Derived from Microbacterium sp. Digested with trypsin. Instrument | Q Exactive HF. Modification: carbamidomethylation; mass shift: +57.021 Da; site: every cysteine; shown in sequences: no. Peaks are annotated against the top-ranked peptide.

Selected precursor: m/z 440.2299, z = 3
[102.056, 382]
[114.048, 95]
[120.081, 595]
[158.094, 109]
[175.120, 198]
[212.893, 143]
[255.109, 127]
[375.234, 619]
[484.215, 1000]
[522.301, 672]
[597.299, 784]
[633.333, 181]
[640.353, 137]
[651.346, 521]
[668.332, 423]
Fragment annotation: y1 at 175.120 | y3 at 375.234 | y4 at 522.301 | y5 at 651.346 | b4 at 484.215 | b5 at 597.299 | b6 at 668.332 | y1-NH3 at 158.094 | y5-H2O at 633.333 | b2-NH3 at 255.109 | E immonium at 102.056 | F immonium at 120.081
Leading candidate: DRPDLAEFSLR, 0.99
Molecular formula: C57H91N17O19; Monoisotopic mass: 1317.6677 Da; Precursor error: +0.1 ppm; Backbone bonds with an ion: 6 of 10; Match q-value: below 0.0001